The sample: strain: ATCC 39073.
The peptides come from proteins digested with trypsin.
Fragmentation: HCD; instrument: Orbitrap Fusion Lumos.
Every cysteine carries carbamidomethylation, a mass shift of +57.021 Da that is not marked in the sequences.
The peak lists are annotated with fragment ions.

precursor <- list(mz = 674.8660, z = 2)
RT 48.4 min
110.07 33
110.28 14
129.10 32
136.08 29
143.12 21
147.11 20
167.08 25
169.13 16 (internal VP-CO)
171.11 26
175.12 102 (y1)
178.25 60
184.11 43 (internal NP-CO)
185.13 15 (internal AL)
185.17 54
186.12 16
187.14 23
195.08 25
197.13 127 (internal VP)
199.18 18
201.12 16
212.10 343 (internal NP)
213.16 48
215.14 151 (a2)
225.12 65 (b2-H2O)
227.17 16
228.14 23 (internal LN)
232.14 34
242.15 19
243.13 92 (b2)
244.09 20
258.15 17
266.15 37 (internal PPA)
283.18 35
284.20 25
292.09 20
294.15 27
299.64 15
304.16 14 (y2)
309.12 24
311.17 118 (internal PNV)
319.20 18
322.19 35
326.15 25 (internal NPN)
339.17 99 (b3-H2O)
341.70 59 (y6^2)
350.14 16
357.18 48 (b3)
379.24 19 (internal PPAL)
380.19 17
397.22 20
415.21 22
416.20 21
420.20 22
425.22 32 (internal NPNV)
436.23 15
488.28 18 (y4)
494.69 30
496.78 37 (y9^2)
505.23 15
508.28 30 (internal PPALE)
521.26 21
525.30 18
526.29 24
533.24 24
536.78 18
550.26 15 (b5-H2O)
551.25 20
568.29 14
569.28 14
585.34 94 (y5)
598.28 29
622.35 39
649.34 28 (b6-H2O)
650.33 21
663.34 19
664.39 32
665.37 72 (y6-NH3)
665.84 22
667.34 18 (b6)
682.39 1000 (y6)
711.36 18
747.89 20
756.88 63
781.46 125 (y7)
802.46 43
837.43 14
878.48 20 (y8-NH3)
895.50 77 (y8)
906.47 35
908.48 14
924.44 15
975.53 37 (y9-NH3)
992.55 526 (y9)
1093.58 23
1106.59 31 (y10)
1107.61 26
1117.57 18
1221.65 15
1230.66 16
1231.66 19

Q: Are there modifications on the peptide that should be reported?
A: Negative.

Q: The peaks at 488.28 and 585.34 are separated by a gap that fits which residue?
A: For a gap of 97.06, the match is proline (P), with residue mass 97.05.

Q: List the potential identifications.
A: ELNPNVPPALER 99%

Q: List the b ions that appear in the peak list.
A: b2, b3 and b6.